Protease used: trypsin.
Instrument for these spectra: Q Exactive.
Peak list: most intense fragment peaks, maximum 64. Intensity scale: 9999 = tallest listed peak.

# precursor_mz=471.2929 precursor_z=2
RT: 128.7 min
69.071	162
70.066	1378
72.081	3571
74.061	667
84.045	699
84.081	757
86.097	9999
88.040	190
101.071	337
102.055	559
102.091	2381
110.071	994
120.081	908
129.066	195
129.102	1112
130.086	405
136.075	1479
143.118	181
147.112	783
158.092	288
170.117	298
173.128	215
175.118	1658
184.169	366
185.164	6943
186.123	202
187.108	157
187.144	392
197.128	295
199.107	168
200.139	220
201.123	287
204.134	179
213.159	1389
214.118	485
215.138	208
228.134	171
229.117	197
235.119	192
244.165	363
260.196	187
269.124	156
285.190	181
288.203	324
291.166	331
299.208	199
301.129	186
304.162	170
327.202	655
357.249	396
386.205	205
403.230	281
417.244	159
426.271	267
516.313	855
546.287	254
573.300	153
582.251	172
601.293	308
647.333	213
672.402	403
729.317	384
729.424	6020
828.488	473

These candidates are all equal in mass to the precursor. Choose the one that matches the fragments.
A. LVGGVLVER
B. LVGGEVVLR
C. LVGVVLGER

A, LVGGVLVER. Compare the matched b and y ions: 10 for A, 7 for B and 6 for C.

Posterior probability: 99%
Fragment assignments:
175.12: y1 +R
304.16: y2 +E
403.23: y3 +V
516.31: y4 +L
672.40: y6 +GV
729.42: y7 +G
828.49: y8 +V
213.16: b2 +LV
327.20: b4 +GG
426.27: b5 +V
158.09: y1-NH3
386.21: y3-NH3
185.16: a2
299.21: a4
201.12: internal VE-CO
214.12: internal VGG
229.12: internal VE
72.08: Imm-V
84.05: Imm-E-H2O
86.10: Imm-L/I
102.06: Imm-E
Likely also present: DRVTEYTEELR, 3+, precursor 470.90. Ions: y2 288.20, y3 417.24, y4 546.29, b5 601.29, y5 647.33